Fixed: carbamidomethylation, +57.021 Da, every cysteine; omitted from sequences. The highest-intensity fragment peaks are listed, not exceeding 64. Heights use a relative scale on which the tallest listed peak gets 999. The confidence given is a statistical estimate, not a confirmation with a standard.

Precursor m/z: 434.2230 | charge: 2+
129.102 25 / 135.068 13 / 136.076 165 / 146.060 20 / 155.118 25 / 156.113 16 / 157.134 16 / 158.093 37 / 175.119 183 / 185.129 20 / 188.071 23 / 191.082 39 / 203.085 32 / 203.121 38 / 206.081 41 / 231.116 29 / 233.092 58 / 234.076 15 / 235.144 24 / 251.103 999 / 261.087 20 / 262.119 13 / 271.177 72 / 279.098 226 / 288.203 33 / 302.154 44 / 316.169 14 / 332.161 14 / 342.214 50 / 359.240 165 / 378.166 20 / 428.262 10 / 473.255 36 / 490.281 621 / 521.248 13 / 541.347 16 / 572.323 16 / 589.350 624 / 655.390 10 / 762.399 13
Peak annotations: y_1 at 175.119 | y_2 at 288.203 | y_3 at 359.240 | y_4 at 490.281 | y_5 at 589.350 | b_2 at 279.098 | b_3 at 378.166 | y_1-NH3 at 158.093 | y_2-NH3 at 271.177 | y_3-NH3 at 342.214 | y_4-NH3 at 473.255 | y_5-NH3 at 572.323 | b_2-H2O at 261.087 | a_2 at 251.103 | int(AL-CO) at 157.134 | int(AL) at 185.129 | int(MA) at 203.085 | int(VM-CO) at 203.121 | int(VM) at 231.116 | int(VMA) at 302.154 | int(MAL) at 316.169 | immonium Y at 136.076
Call: DYVMALR
Probability: 0.99
Modifications: none; Chemical formula: C38H62N10O11S; Calculated monoisotopic mass: 866.4320 Da; Error: -0.7 ppm; Share of listed intensity explained: 90%; Bond coverage: 5 of 6; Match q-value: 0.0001; Residues whose order the peaks leave open: D1-Y2

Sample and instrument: The study's record names Sulfurospirillum multivorans and Sulfurospirillum cavolei NBRC 109482. Experimental condition: material: cells; extract: crude extract, short SDS gel cleanup. enzyme=trypsin. Fragmentation by HCD; spectra measured on Orbitrap Fusion.